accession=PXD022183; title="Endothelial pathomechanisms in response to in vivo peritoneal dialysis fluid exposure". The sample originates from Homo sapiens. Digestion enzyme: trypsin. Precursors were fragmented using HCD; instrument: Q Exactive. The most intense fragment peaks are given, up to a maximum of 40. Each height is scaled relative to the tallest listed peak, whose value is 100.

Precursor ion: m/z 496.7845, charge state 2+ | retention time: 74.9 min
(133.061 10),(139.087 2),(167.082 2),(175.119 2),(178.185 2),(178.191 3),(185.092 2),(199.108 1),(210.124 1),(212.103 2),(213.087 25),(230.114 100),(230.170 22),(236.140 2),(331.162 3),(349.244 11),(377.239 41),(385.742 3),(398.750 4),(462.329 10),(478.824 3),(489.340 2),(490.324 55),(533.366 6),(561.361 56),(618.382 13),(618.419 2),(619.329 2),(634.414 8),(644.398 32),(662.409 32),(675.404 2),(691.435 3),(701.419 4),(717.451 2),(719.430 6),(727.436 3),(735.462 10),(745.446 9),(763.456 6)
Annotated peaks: y1 +N = 133.06 | y2 +P = 230.11 | y3 +T = 331.16 | b1 +(tmt)-F = 377.24 | b2 +L = 490.32 | b3 +A = 561.36 | b4 +T = 662.41 | b5 +T = 763.46 | y2-H2O = 212.10 | y2-NH3 = 213.09 | b4-H2O = 644.40 | b5-H2O = 745.45 | a1 = 349.24 | a2 = 462.33 | a3 = 533.37 | a4 = 634.41 | a5 = 735.46 | internal-TP = 199.11 | cleaved tag = 230.17
Suggested sequence: (tmt)-FLATTPN (firm, 99%)
Chemical formula: C43[13C]4H74N9[15N]O13 | Intensity explained: 87% | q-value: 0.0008 | Taxon: Homo sapiens | Cleavage: one end was not made by the enzyme